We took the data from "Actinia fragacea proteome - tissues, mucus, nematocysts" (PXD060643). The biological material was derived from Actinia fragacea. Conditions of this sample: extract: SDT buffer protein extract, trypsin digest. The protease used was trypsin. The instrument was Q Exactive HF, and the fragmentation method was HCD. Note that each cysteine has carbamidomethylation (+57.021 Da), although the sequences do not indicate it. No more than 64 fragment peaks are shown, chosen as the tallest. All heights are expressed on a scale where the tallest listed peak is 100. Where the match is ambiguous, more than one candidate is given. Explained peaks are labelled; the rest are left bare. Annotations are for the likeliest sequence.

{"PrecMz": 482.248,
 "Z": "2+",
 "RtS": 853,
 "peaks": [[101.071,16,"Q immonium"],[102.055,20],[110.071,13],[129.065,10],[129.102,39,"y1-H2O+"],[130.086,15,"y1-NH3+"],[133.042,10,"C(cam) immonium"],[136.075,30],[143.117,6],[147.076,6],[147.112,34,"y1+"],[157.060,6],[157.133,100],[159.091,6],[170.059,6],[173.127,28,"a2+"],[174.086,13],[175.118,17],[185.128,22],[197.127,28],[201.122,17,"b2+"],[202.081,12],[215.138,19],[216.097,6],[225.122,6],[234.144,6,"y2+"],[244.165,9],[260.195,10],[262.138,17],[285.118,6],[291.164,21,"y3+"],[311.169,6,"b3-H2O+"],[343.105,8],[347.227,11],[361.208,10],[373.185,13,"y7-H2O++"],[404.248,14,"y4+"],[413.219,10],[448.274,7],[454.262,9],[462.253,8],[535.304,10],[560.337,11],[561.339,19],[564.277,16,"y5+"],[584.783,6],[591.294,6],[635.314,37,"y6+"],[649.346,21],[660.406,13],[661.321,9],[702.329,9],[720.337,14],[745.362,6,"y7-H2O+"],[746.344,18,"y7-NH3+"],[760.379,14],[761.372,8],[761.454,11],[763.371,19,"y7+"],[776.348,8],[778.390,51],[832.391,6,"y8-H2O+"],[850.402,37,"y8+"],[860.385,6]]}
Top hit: LSQACLGSK
Estimated confidence: 99%
Monoisotopic mass: 962.4855 Da; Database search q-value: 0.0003; Precursor neutral mass: 962.481 Da; Cleavage: one end was not made by the enzyme